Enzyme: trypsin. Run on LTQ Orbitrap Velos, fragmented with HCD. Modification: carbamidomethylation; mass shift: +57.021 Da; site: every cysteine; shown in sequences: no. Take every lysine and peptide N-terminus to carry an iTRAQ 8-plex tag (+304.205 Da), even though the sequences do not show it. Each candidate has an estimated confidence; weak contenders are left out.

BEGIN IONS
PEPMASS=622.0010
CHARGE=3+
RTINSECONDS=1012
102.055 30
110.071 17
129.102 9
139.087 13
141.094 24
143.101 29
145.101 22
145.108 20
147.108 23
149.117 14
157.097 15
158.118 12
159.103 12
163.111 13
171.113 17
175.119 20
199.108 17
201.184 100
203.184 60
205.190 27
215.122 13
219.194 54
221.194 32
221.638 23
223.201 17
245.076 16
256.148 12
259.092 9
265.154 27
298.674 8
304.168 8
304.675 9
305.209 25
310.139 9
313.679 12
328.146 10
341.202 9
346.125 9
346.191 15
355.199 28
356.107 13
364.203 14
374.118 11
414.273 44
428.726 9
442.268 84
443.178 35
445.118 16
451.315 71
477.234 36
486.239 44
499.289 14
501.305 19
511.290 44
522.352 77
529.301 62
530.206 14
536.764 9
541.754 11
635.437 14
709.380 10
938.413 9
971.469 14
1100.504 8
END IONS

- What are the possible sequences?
  1. HSPTEDEEIAK - 99%

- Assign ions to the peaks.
  * 102.06 = Imm-E
* 110.07 = Imm-H
* 171.11 = internal-PT-CO
* 199.11 = internal-PT
* 221.64 = b1²⁺
* 245.08 = internal-ED
* 256.15 = b2-H2O²⁺
* 259.09 = internal-EE
* 265.15 = b2²⁺
* 304.68 = b3-H2O²⁺
* 305.21 = cleaved tag
* 310.14 = internal-PTE-H2O
* 313.68 = b3²⁺
* 328.15 = internal-PTE
* 346.13 = internal-TED
* 355.20 = b4-H2O²⁺
* 356.11 = internal-EDE-H2O
* 364.20 = b4²⁺
* 374.12 = internal-EDE
* 414.27 = a1
* 428.73 = b5²⁺
* 442.27 = b1
* 443.18 = internal-PTED
* 451.32 = y1
* 477.23 = b6-H2O²⁺
* 486.24 = b6²⁺
* 501.31 = a2
* 511.29 = b2-H2O
* 522.35 = y2
* 529.30 = b2
* 541.75 = b7-H2O²⁺
* 635.44 = y3
* 971.47 = b6
* 1100.50 = b7

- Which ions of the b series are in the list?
  b1, b2, b3, b4, b5, b6 and b7.

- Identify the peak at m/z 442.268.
  m/z 442.268 is assigned as b1, that is, the first residue (H), charge 1+.